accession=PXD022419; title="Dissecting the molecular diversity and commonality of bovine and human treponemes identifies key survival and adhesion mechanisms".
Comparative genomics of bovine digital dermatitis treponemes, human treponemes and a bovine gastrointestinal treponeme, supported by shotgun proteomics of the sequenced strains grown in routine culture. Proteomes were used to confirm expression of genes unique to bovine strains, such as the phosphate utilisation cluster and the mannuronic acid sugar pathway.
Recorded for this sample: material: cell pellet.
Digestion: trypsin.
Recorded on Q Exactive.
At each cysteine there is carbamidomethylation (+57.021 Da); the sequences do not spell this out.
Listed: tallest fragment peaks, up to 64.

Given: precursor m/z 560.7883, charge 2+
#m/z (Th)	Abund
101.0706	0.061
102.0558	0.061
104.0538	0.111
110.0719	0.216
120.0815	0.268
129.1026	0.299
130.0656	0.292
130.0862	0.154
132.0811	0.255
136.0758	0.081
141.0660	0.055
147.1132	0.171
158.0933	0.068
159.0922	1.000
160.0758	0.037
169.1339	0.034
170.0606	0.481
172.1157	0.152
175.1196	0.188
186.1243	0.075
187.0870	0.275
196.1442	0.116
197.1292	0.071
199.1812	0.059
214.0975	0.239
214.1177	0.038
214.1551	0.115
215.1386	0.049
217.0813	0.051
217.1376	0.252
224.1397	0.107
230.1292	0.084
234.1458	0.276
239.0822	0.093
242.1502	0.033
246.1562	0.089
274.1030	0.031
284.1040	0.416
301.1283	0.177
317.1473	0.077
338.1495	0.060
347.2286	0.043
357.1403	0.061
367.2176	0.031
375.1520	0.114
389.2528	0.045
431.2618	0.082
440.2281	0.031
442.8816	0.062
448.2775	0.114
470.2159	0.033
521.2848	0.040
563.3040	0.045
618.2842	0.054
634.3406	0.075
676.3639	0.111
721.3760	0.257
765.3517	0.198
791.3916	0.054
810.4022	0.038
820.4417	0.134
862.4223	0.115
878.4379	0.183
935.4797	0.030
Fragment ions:
| m/z | ion |
|---|---|
| 129.1026 | y1-H2O |
| 130.0862 | y1-NH3 |
| 147.1132 | y1 |
| 159.0922 | imm(W) |
| 234.1458 | y2 |
| 274.1030 | SAD internal |
| 284.1040 | b2-NH3 |
| 301.1283 | b2 |
| 347.2286 | y3 |
| 375.1520 | SADT internal |
| 448.2775 | y4 |
| 563.3040 | y5 |
| 634.3406 | y6 |
| 721.3760 | y7 |
| 820.4417 | y8 |
Leading candidate: WNVSADTLSK
Conf.: near certain, 99%
Alternative assignments: none found
Calculated monoisotopic mass: 1119.5560 Da | Share of listed intensity explained: 38% | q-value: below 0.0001 | Order not fixed by the main ion series: W1-N2